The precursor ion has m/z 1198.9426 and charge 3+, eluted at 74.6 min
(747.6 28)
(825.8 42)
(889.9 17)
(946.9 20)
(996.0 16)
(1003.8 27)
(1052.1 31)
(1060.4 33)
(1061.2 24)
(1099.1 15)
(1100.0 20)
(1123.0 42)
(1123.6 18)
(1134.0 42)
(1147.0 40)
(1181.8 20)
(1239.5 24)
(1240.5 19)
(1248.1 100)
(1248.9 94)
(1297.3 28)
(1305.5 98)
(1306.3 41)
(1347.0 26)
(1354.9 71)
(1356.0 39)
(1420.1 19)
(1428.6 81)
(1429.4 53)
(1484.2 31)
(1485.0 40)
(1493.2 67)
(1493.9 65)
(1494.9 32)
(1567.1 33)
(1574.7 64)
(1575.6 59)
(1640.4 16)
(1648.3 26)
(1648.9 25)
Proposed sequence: SAAAFYEFVDNNFLNNKRPPVPGGSWTVEVLR (high, 99%)
PTMs: none | Matched intensity: 56% | Bond coverage: 15 of 31 | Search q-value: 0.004 | Taxon: Trypanosoma brucei | Measured neutral mass: 3593.806 Da | Termini: one end was not made by the enzyme | Residues the ladder does not order: S1-A3, K17-R18, P20-S25, W26-R32
Peak labels: 747.6 (y14^2+), 889.9 (y16^2+), 946.9 (y17^2+ or y25-H2O^3+), 1003.8 (y18^2+), 1060.4 (y19^2+), 1099.1 (y28^3+), 1100.0 (b19^2+), 1123.0 (y29^3+), 1134.0 (y20^2+), 1181.8 (y21-H2O^2+), 1248.1 (y22^2+), 1305.5 (y23^2+), 1347.0 (b25^2+), 1354.9 (y24^2+), 1428.6 (y25^2+), 1493.2 (y26^2+), 1493.9 (y14), 1494.9 (y14 iso1), 1574.7 (y27^2+), 1648.3 (y28^2+)

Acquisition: The biological source of the sample is Trypanosoma brucei brucei TREU927. Recorded for this sample: strain: TREU927; material: affinity-purified mitoribosomal small subunit assembly intermediate. Digestion protease: trypsin. The data come from LTQ Orbitrap Elite. Low-resolution MS/MS; allow 0.5 m/z on fragment masses.